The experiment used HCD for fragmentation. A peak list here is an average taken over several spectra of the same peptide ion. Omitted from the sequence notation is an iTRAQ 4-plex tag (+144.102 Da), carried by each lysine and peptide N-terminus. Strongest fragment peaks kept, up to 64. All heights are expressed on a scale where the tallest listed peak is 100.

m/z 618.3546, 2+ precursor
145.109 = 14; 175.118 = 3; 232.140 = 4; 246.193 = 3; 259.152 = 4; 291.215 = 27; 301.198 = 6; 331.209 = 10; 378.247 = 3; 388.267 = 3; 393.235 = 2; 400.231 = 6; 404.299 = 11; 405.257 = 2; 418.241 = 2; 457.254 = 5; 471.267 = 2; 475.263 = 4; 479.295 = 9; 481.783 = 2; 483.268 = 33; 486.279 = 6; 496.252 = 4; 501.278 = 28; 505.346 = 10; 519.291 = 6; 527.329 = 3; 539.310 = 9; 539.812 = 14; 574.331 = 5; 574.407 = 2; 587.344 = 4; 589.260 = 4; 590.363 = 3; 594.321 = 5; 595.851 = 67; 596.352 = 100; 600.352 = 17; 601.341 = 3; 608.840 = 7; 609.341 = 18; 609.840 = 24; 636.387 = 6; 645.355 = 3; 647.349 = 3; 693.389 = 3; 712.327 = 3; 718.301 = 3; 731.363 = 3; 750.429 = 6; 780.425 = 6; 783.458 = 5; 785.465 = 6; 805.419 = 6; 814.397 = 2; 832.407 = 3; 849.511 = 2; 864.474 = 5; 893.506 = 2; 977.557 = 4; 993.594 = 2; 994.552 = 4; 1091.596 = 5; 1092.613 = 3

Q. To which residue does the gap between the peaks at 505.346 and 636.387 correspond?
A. The gap is 131.041, which matches methionine (M), residue mass 131.040.

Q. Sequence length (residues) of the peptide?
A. 8 amino acid residues.

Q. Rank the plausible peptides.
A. NLNNMTIK [0.99]

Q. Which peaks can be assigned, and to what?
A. 145.109 = cleaved tag, 259.152 = b1, 291.215 = y1, 404.299 = y2, 486.279 = b3, 505.346 = y3, 609.840 = p-NH3²⁺, 636.387 = y4, 731.363 = b5, 750.429 = y5, 814.397 = b6-H2O, 832.407 = b6, 864.474 = y6, 977.557 = y7

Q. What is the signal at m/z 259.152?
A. m/z 259.152 is labelled b1, which refers to the first residue (N), charge 1+.

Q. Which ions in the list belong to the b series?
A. b1, b3, b5 and b6.